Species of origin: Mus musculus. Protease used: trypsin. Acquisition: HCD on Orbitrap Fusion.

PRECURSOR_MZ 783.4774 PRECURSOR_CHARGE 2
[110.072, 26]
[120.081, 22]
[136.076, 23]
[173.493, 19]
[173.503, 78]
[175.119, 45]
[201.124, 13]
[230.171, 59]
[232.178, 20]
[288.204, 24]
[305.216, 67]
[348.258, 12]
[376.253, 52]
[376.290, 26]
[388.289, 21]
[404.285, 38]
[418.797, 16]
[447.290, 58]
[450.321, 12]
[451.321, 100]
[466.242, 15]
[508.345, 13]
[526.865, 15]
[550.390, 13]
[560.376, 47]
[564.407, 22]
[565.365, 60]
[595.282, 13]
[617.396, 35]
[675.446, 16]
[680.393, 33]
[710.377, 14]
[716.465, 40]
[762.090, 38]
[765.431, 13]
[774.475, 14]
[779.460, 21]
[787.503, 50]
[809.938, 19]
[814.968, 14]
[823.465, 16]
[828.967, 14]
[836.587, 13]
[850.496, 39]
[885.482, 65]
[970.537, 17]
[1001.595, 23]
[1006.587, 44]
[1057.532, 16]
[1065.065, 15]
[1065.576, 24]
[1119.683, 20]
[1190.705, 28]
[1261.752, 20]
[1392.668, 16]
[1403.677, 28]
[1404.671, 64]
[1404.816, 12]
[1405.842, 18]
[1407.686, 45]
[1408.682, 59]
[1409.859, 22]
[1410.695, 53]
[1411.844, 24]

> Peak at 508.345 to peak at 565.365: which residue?
Delta = 57.020; match: glycine (G) (residue mass 57.021).

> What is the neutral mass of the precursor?
With 1.00728 as the proton mass, (m/z − 1.00728) × 2 = 1564.940 Da.

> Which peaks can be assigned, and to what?
451.321 y1 +K[TMTpro], 508.345 y2 +G, 565.365 y3 +G, 680.393 y4 +D, 779.460 y5 +V, 850.496 y6 +A, 1006.587 y8 +GV, 1119.683 y9 +L, 1190.705 y10 +A, 376.253 b1 +[TMTpro]-A, 447.290 b2 +A, 560.376 b3 +L, 617.396 b4 +G, 716.465 b5 +V, 787.503 b6 +A, 1001.595 b8 +VD, 348.258 a1, 774.475 parent-H2O++, 305.216 cleaved tag

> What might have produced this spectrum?
[TMTpro]-AALGVAVDGGK[TMTpro] - 99%

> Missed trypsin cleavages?
Count: 0.

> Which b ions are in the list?
b1, b2, b3, b4, b5, b6 and b8.

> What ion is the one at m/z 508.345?
That peak, m/z 508.345, is y2: the last 2 residues (GK), charge 1+.

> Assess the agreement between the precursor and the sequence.
Against the calculated m/z of 783.4790, the error is -2.0 ppm.